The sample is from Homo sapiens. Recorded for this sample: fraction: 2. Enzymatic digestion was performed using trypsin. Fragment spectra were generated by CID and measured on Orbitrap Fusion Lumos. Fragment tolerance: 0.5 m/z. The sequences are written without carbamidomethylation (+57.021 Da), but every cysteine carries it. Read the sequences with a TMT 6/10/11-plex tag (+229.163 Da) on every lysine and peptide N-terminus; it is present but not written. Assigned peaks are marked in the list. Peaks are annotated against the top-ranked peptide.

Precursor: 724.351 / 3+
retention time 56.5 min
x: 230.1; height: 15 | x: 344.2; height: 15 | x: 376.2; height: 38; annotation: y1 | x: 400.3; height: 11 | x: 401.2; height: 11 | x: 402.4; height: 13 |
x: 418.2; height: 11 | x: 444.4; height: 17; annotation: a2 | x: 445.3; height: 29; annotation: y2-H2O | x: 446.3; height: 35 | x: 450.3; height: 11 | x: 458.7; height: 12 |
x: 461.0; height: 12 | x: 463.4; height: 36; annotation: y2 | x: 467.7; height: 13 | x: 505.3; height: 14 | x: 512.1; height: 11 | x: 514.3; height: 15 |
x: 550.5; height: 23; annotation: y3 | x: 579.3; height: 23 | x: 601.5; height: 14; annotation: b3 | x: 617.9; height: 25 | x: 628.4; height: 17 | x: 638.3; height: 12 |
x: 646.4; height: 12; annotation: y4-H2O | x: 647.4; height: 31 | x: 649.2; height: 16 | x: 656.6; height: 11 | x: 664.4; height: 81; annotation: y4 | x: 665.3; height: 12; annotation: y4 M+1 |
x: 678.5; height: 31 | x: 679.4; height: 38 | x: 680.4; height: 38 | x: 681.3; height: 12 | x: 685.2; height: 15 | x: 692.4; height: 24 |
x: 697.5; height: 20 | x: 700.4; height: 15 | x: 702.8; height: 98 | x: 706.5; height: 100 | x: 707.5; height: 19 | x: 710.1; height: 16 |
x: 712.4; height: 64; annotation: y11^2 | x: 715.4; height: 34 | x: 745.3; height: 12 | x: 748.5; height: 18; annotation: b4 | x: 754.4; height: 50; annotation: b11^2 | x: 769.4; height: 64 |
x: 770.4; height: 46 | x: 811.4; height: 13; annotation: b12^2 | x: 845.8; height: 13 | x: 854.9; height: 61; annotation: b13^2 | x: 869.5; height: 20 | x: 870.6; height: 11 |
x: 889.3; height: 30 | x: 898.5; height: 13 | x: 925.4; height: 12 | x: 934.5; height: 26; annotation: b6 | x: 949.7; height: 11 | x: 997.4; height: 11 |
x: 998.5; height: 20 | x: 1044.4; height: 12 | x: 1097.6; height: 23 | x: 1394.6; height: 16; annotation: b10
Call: EIEM[+15.9949]SVDDDDINSSK (confidence 99%)
Elemental formula: C83[13C]8H149N19[15N]2O37S | Theoretical neutral mass: 2170.0353 Da | Explained intensity: 32% | Backbone bonds with an ion: 8 of 14 | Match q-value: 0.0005 | Species: Homo sapiens | Order not fixed by the main ion series: E1-E3, S5-V6